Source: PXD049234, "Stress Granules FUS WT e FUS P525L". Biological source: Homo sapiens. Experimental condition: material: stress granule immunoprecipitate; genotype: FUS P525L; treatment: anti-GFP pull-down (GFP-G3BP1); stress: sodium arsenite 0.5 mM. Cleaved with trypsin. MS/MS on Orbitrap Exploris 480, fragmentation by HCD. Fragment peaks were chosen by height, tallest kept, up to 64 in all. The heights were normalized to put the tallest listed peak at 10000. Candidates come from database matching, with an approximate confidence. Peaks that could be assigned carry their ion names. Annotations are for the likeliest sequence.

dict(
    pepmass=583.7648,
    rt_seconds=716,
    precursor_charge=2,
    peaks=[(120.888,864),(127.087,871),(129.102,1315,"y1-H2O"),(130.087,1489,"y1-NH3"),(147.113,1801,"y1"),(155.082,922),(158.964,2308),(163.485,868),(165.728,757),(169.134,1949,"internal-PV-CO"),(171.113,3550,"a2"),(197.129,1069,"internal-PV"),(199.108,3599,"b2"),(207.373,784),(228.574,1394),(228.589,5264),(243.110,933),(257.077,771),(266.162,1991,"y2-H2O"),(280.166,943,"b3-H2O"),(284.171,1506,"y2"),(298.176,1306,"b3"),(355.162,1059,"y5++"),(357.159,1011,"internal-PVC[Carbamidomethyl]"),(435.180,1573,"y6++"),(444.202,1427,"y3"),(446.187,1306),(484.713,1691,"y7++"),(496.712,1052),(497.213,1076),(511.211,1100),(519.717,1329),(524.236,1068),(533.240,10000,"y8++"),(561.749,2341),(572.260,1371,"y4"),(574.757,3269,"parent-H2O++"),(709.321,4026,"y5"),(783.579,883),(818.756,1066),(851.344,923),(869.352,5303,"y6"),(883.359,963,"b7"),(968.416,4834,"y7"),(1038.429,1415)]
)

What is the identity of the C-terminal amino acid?
Residue: lysine (K).

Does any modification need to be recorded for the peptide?
Yes, it has carbamidomethylation on C4 and carbamidomethylation on C7.

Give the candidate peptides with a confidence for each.
TPVC[Carbamidomethyl]HQC[Carbamidomethyl]HK
ID confidence: 0.99

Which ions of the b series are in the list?
b2, b3 and b7.

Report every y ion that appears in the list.
y1, y2, y3, y4, y5, y6, y7 and y8.

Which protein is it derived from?
PDZ and LIM domain protein 7 (PDLIM7, Q9NR12), residues 279 to 287.